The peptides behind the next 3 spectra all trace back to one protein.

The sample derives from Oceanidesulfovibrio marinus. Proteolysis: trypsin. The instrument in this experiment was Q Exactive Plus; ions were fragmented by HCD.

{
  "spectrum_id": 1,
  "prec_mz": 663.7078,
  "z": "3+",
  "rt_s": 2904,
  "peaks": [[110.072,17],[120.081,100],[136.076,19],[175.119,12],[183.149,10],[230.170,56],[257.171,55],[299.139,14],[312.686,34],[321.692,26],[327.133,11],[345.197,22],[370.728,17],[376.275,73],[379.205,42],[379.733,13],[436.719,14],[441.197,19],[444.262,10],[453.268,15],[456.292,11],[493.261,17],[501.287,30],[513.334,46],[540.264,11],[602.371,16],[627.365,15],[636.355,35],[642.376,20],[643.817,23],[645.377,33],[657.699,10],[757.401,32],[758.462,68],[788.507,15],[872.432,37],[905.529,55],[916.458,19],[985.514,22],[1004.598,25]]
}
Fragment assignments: 110.072 [imm H]; 120.081 [imm F]; 230.170 [cleaved tag]; 257.171 [y2^2]; 312.686 [y3-H2O^2]; 321.692 [y3^2]; 376.275 [y1]; 379.205 [y4^2]; 436.719 [y5^2]; 493.261 [y6^2]; 513.334 [y2]; 627.365 [b5-H2O]; 642.376 [y3]; 645.377 [b5]; 657.699 [precursor-H2O^3]; 757.401 [y4]; 758.462 [b6]; 872.432 [y5]; 905.529 [b7]; 985.514 [y6]; 1004.598 [b8]
Candidates: {"(tmt)-AGLSSLFVLDN(deam)EHK(tmt)": "99%"}

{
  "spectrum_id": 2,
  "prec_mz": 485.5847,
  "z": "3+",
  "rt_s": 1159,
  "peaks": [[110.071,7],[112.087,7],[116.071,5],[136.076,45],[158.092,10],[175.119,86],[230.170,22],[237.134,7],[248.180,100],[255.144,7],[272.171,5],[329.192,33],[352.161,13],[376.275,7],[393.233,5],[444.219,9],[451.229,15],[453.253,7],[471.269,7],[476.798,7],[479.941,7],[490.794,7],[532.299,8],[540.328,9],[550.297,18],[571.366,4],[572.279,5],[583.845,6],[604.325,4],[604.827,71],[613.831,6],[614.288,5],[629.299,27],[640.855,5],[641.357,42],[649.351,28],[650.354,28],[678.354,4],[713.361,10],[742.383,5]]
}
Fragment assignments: 110.071 [imm H]; 112.087 [imm R-NH3]; 136.076 [imm Y]; 158.092 [y1-NH3]; 175.119 [y1]; 237.134 [b2]; 255.144 [y2-NH3]; 272.171 [y2]; 329.192 [y3]; 352.161 [b3]; 444.219 [y4]; 451.229 [b4]; 550.297 [b5]; 572.279 [y5]; 629.299 [y6]; 713.361 [b6]; 742.383 [y7]
Candidates: {"VHDVVYLGQDGPR": "99%"}

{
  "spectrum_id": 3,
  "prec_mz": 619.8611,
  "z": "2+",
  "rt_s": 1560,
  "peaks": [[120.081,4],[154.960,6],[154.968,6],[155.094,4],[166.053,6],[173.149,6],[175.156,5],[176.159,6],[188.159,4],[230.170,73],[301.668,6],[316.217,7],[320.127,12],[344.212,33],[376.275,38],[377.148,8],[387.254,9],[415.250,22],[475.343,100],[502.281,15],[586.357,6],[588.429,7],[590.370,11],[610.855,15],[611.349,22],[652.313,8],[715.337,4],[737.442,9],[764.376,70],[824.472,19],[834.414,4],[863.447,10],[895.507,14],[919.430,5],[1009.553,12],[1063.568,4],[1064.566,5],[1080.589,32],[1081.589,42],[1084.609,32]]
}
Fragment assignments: 120.081 [imm F]; 230.170 [cleaved tag]; 316.217 [a1]; 344.212 [b1]; 376.275 [y1]; 387.254 [a2]; 415.250 [b2]; 475.343 [y2]; 502.281 [b3]; 590.370 [y3]; 610.855 [precursor-H2O^2]; 611.349 [precursor-NH3^2]; 737.442 [y4]; 764.376 [b5]; 824.472 [y5]; 863.447 [b6]; 895.507 [y6]
Candidates: {"(tmt)-NASFDVK(tmt)": "99%"}

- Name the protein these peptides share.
  Glycine betaine/L-proline ABC transporter ATP-binding protein (DQK91_00750, A0A6P1ZPP9).

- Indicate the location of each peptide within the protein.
  NASFDVK (45-51), VHDVVYLGQDGPR (282-294), AGLSSLFVLDNEHK (303-316).

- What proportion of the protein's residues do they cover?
  Residue count: 34 covered of 411 total (8%).